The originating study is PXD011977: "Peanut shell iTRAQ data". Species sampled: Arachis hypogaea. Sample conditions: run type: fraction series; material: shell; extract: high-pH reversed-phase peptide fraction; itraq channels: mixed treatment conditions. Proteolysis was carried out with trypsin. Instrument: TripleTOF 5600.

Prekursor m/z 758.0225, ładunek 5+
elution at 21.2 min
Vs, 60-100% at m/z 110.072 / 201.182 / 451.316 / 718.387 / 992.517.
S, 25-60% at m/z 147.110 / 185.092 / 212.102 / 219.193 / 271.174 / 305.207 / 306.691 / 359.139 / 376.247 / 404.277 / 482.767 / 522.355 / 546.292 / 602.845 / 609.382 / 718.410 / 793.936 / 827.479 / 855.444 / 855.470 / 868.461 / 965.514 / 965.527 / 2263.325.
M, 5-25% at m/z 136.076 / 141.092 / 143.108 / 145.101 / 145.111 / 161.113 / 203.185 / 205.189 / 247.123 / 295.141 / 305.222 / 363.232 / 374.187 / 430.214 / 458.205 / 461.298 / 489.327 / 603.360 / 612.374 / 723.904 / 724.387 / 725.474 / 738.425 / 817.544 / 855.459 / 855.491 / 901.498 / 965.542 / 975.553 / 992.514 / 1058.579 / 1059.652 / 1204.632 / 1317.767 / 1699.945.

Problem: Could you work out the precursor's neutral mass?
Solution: It comes to 3785.076 Da, via (m/z − 1.00728) × 5.

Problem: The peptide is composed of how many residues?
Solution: 27 residues long.

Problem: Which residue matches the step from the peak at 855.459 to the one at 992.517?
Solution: The gap amounts to 137.058; the matching residue is histidine (H) at residue mass 137.059.

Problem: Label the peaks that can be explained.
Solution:
  110.07 imm. H
  359.14 internal-PNM(ox)
  376.25 b1
  451.32 y1
  458.21 internal-PNM(ox)V
  489.33 b2
  522.36 y2
  546.29 b7^2
  602.85 b8^2
  609.38 y3
  718.41 b4
  723.90 b10^2
  793.94 b12-H2O^2
  855.46 b5
  868.46 y6
  965.51 y7
  992.52 b6
  1317.77 b9
  1699.95 b13-H2O
  2263.33 b15

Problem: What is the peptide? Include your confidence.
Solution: {"(itraq8)-ALNDHHVLLEGTLLK(itraq8)PNM(ox)VTPGSDSAK(itraq8)": "high, 99%"}

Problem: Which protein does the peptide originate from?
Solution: Fructose-bisphosphate aldolase (Ahy_A07g032979, T2B9M0), residues 211 to 237; it is shared, with other genes numbering 1.

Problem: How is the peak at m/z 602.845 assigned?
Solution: m/z 602.845: b8^2, the first 8 residues (ALNDHHVL), charge 2+.